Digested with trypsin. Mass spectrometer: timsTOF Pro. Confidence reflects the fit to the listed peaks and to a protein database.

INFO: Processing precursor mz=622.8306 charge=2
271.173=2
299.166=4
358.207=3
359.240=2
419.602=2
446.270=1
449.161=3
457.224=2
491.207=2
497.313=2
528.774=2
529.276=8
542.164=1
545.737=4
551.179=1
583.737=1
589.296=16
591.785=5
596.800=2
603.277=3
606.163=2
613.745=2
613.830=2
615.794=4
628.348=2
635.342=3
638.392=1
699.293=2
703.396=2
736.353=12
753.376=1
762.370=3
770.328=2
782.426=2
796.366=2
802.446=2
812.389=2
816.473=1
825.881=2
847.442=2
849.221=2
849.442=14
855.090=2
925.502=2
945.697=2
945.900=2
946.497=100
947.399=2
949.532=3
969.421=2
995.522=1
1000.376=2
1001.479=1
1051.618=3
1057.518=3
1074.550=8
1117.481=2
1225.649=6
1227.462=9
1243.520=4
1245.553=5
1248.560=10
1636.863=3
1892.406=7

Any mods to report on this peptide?
No, none.

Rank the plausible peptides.
GLQPLFDDALR
How sure: 99%

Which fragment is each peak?
y3 +ALR 359.240
y5 +DD 589.296
y6 +F 736.353
y7 +L 849.442
y8 +P 946.497
y9 +Q 1074.550
b3 +GLQ 299.166
y9-NH3 1057.518
y9-H2O++ 528.774
y9-NH3++ 529.276
b7-H2O 753.376
a3 271.173
precursor-H2O++ 613.830
int FDDA 449.161